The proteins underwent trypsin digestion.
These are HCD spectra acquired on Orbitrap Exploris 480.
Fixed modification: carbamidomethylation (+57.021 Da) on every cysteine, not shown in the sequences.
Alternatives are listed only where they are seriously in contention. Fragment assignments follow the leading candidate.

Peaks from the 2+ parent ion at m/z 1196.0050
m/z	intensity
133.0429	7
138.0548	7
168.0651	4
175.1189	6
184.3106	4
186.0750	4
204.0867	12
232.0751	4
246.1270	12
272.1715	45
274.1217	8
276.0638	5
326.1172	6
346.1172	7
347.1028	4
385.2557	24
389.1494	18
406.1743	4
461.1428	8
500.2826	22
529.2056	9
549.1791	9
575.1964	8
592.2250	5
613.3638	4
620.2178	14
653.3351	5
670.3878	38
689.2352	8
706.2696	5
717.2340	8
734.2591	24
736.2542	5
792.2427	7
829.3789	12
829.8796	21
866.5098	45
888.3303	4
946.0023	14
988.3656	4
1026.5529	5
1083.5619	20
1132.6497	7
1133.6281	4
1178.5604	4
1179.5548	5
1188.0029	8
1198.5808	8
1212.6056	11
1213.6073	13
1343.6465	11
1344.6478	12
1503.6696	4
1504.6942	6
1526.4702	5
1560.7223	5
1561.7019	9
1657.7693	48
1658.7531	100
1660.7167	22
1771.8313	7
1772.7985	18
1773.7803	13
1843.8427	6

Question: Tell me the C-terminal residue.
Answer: Residue: arginine (R).

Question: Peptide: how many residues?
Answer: It has 21 residues.

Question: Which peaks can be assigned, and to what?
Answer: 175.1189 = y1+ +R, 272.1715 = y2+ +P, 385.2557 = y3+ +I, 500.2826 = y4+ +D, 613.3638 = y5+ +I, 670.3878 = y6+ +G, 866.5098 = y8+ +PV, 1083.5619 = y10+ +GC, 1212.6056 = y11+ +E, 1343.6465 = y12+ +M, 1503.6696 = y13+ +C, 829.3789 = y15++ +PG, 274.1217 = b2+ +CL, 389.1494 = b3+ +D, 549.1791 = b4+ +C, 620.2178 = b5+ +A, 734.2591 = b6+ +N, 888.3303 = b8+ +PG, 717.2340 = b6-NH3+, 133.0429 = a1+, 246.1270 = a2+, 592.2250 = a5+, 706.2696 = a6+, 232.0751 = internal-CA, 276.0638 = internal-DC, 346.1172 = internal-CAN, 347.1028 = internal-DCA, 461.1428 = internal-DCAN, 575.1964 = internal-PGCME, 829.8796 = y15++ 13C, 1213.6073 = y11+ 13C, 1344.6478 = y12+ 13C

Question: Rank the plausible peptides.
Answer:
1. CLDCANPGCMEGCPVGIDIPR: 0.99